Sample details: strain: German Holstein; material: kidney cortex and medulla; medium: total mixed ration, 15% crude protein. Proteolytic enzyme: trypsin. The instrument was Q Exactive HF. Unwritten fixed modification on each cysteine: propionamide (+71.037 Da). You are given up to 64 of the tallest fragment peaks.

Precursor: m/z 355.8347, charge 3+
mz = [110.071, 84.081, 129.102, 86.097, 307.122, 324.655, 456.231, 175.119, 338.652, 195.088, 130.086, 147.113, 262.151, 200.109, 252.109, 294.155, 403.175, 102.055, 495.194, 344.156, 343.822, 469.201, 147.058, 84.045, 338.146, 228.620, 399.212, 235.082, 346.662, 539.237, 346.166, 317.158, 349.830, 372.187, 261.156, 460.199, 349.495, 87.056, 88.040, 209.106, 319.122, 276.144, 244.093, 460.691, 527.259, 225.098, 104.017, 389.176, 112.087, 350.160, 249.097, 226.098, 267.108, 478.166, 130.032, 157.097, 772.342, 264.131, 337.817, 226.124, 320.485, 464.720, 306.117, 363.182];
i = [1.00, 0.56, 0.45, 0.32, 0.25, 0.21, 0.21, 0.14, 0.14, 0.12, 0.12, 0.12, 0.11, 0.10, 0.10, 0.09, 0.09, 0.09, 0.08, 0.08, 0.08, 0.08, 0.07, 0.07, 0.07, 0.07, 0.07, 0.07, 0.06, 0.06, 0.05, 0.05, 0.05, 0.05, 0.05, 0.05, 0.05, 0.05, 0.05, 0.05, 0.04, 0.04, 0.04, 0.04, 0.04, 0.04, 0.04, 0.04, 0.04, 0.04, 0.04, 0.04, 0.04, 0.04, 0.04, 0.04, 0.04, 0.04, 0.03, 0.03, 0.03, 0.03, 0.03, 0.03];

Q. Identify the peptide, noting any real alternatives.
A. HGVCAHENK
Estimated probability: 99%

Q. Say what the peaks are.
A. 147.113 y(1); 261.156 y(2); 527.259 y(4); 264.131 y(4)++; 772.342 y(6); 464.720 y(8)++; 195.088 b(2); 294.155 b(3); 539.237 b(5); 338.652 b(6)++; 403.175 b(7)++; 460.199 b(8)++; 129.102 y(1)-H2O; 130.086 y(1)-NH3; 372.187 y(3)-H2O; 276.144 b(3)-H2O; 349.830 p-H2O+++; 350.160 p-NH3+++; 338.146 internal AHE; 84.045 E-H2O immonium; 84.081 K-NH3 immonium; 87.056 N immonium; 102.055 E immonium; 110.071 H immonium

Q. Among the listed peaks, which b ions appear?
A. b2, b3, b5, b6, b7 and b8.

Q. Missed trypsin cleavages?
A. Missed cleavages: none.